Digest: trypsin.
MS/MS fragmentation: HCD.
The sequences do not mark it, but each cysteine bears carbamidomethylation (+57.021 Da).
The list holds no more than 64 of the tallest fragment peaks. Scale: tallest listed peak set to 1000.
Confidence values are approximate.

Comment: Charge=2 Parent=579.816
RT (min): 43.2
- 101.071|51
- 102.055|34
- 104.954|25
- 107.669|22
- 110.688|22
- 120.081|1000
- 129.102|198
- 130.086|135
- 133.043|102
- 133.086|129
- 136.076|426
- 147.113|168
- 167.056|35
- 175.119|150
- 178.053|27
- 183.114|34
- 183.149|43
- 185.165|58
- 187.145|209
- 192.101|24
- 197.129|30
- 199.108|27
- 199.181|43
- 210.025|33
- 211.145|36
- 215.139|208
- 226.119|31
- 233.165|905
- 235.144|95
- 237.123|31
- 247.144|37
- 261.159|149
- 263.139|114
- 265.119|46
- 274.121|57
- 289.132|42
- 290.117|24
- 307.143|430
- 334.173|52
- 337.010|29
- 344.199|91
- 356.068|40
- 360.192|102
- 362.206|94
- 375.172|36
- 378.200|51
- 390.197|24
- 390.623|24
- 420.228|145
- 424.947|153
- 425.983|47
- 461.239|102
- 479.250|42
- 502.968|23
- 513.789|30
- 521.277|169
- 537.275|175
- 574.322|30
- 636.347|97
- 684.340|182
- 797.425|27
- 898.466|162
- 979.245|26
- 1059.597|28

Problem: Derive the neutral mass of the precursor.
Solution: Neutral mass: 1157.617 Da; formula: (m/z − 1.00728) × 2.

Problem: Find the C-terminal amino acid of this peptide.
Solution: The residue is lysine (K).

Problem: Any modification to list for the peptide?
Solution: No, nothing to report.

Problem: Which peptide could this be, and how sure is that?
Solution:
1) FITLYTLCK [firm, 99%]

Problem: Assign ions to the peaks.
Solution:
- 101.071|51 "?"
- 102.055|34 "?"
- 104.954|25 "?"
- 107.669|22 "?"
- 110.688|22 "?"
- 120.081|1000 "imm. F"
- 129.102|198 "y(1)-H2O+"
- 130.086|135 "y(1)-NH3+"
- 133.043|102 "imm. C(cam)"
- 133.086|129 "?"
- 136.076|426 "imm. Y"
- 147.113|168 "y(1)+"
- 167.056|35 "?"
- 175.119|150 "?"
- 178.053|27 "?"
- 183.114|34 "?"
- 183.149|43 "?"
- 185.165|58 "?"
- 187.145|209 "int IT-CO"
- 192.101|24 "?"
- 197.129|30 "int IT-H2O"
- 199.108|27 "?"
- 199.181|43 "?"
- 210.025|33 "?"
- 211.145|36 "?"
- 215.139|208 "int IT"
- 226.119|31 "?"
- 233.165|905 "a(2)+"
- 235.144|95 "?"
- 237.123|31 "int YT-CO"
- 247.144|37 "?"
- 261.159|149 "b(2)+"
- 263.139|114 "?"
- 265.119|46 "int YT"
- 274.121|57 "int LC"
- 289.132|42 "y(2)-H2O+"
- 290.117|24 "y(2)-NH3+"
- 307.143|430 "y(2)+"
- 334.173|52 "?"
- 337.010|29 "?"
- 344.199|91 "b(3)-H2O+"
- 356.068|40 "?"
- 360.192|102 "int TLY-H2O"
- 362.206|94 "b(3)+"
- 375.172|36 "int TLC"
- 378.200|51 "int TLY"
- 390.197|24 "?"
- 390.623|24 "?"
- 420.228|145 "y(3)+"
- 424.947|153 "?"
- 425.983|47 "?"
- 461.239|102 "?"
- 479.250|42 "int TLYT"
- 502.968|23 "?"
- 513.789|30 "?"
- 521.277|169 "y(4)+"
- 537.275|175 "?"
- 574.322|30 "?"
- 636.347|97 "?"
- 684.340|182 "y(5)+"
- 797.425|27 "y(6)+"
- 898.466|162 "y(7)+"
- 979.245|26 "?"
- 1059.597|28 "?"

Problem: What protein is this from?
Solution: Dynein axonemal heavy chain 17 (DNAH17, Q9UFH2), residues 2000 to 2008; the same sequence is also encoded elsewhere (other genes: 1).

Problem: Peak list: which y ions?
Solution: y1, y2, y3, y4, y5, y6 and y7.